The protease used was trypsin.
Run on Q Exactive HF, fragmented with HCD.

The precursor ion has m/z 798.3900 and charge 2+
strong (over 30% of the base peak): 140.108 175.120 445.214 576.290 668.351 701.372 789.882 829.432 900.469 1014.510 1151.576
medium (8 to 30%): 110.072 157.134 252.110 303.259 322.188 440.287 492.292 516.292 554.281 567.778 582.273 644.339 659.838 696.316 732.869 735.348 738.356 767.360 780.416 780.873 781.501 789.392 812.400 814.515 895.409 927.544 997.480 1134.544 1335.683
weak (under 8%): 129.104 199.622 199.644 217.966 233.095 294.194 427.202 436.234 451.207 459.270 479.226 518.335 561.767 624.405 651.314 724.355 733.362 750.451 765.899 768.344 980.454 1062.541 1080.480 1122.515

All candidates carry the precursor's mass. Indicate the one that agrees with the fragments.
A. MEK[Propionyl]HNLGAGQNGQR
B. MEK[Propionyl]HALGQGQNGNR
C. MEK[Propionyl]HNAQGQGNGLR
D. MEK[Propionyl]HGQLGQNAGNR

Choose C, MEK[Propionyl]HNAQGQGNGLR. The b and y ion matches total 13 for A, 9 for B, 17 for C and 11 for D.

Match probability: 0.90
Peak identities: y10 (1014.510); y9 (900.469); y12++ (668.351); y11 (1151.576); y7 (701.372); b3 (445.214); y11++ (576.290); parent-NH3++ (789.882); y1 (175.120); y8 (829.432); b5 (696.316); Imm-H (110.072); a4 (554.281); b4 (582.273); b6 (767.360); y5 (516.292); K[Propionyl]H internal (322.188); b7 (895.409); HN internal (252.110); y11-NH3++ (567.778); y13++ (732.869); y12-NH3++ (659.838); y11-NH3 (1134.544); y10-NH3 (997.480); y8-NH3 (812.400); parent-H2O++ (789.392); y12 (1335.683); y13-NH3++ (724.355); HNAQ internal (451.207); b3-H2O (427.202); K[Propionyl]HN internal (436.234); a2 (233.095); K[Propionyl]H-CO internal (294.194); y4 (459.270)